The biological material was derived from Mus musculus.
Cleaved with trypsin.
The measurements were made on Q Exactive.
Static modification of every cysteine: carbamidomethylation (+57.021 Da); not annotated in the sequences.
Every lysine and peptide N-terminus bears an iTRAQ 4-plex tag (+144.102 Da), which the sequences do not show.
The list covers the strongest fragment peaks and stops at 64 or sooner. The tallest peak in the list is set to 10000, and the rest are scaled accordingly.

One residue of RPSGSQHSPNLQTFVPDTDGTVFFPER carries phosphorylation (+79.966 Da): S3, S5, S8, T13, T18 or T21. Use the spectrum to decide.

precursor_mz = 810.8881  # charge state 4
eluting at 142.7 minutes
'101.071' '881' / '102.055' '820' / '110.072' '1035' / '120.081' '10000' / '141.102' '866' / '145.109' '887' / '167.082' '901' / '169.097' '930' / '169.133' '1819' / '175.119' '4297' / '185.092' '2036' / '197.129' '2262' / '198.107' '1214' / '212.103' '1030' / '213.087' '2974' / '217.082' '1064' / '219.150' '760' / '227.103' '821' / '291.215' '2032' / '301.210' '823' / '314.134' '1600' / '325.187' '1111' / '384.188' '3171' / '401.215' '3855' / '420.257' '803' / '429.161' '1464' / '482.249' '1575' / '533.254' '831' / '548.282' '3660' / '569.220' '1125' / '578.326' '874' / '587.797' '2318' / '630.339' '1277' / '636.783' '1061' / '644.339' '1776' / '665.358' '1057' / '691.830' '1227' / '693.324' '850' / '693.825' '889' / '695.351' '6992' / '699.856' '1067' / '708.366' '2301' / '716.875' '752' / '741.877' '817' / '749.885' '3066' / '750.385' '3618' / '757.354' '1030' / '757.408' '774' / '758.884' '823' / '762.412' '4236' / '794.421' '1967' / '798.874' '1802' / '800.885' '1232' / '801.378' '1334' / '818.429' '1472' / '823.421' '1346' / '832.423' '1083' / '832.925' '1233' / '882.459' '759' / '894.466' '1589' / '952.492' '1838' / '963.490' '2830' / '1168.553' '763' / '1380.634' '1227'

Position of the modification: S8. Written out: RPSGSQHS(+79.97)PNLQTFVPDTDGTVFFPER. What is seen for b6 at 757.408 and b7 at 894.466 fits S8 and does not fit S5. Putting the modification on S8 matches b6 at 757.408 and b7 at 894.466; putting it on S3 does not. Agreement with b10^2 at 636.783, b11^2 at 693.324 and b12^2 at 757.354 is found for S8 but not for T13.

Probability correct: 0.99
Marked peaks:
y1 +R: 175.119
y3 +PE: 401.215
y4 +F: 548.282
y5 +F: 695.351
y6 +V: 794.421
y8 +GT: 952.492
y10 +TD: 1168.553
y12 +PD: 1380.634
b1 +R: 301.210
b6: 757.408
b7 +H: 894.466
b10^2 +S(+79.97)PN: 636.783
b11^2 +L: 693.324
b12^2 +Q: 757.354
y3-NH3: 384.188
b8-H3PO4: 963.490
b8-H3PO4^2: 482.249
b10-H3PO4^2: 587.797
b11-H3PO4^2: 644.339
b12-H3PO4^2: 708.366
b13-H3PO4^2: 758.884
b13-H2O^2: 798.874
b14-H3PO4^2: 832.423
internal-PS-H2O: 167.082
internal-VP-CO: 169.133
internal-PS: 185.092
internal-VP: 197.129
internal-PN: 212.103
internal-PD: 213.087
internal-DT: 217.082
internal-PE: 227.103
internal-PDT: 314.134
internal-PNL: 325.187
internal-PDTD: 429.161
immonium Q: 101.071
immonium E: 102.055
immonium H: 110.072
immonium F: 120.081
tag ion: 145.109
b11^2 13C: 693.825
b14-H3PO4^2 13C: 832.925